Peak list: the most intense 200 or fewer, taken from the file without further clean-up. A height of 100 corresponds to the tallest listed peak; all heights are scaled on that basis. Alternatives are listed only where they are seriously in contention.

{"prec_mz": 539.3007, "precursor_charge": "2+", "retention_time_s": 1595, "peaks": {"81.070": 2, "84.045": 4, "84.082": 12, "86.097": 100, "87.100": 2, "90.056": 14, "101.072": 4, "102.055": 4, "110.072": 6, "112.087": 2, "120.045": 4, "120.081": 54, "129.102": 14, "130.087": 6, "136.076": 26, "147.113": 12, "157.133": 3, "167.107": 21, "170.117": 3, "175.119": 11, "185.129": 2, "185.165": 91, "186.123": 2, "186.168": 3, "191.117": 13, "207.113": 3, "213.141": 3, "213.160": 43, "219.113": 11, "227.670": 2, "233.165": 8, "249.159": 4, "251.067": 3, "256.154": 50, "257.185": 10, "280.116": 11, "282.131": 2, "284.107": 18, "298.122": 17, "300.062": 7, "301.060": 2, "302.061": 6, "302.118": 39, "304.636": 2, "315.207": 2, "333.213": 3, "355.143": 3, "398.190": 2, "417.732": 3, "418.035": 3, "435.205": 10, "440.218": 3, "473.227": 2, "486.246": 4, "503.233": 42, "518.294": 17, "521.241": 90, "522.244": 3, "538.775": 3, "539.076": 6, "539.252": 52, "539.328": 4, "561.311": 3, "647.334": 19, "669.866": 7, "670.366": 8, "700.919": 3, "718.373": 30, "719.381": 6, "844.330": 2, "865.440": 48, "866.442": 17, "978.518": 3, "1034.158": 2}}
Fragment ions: 147.113 is y1 +K, 333.213 is y3 +SV, 518.294 is y5 +GQ, 647.334 is y6 +E, 718.373 is y7 +A, 865.440 is y8 +F, 978.518 is y9 +L, 213.160 is b2 +VL, 129.102 is y1-H2O, 130.087 is y1-NH3, 185.165 is a2, 191.117 is FA-CO internal, 219.113 is FA internal, 84.045 is immonium E-H2O, 84.082 is immonium K-NH3, 86.097 is immonium L/I, 101.072 is immonium Q, 102.055 is immonium E, 120.081 is immonium F, 87.100 is immonium L/I isotope, 186.168 is a2 isotope, 719.381 is y7 isotope, 866.442 is y8 isotope
Suggested sequence: VLFAEGQSVK
Reliability: confident
Calculated mass: 1076.5866 Da
Error: +0.2 ppm
Intensity explained: 49%
Protein match: Efflux transporter, RND family, MFP subunit (MXAN_3904, Q1D5I9)
Protein positions: 84-93
Protein's organism: Myxococcus xanthus
Neutral mass: 1076.587 Da

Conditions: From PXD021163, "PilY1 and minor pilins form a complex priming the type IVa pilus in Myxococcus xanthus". The sample was taken from Myxococcus xanthus DK 1622. Recorded for this sample: strain: DK1622 derivative. The digest was prepared with trypsin. The spectra were recorded on Q Exactive.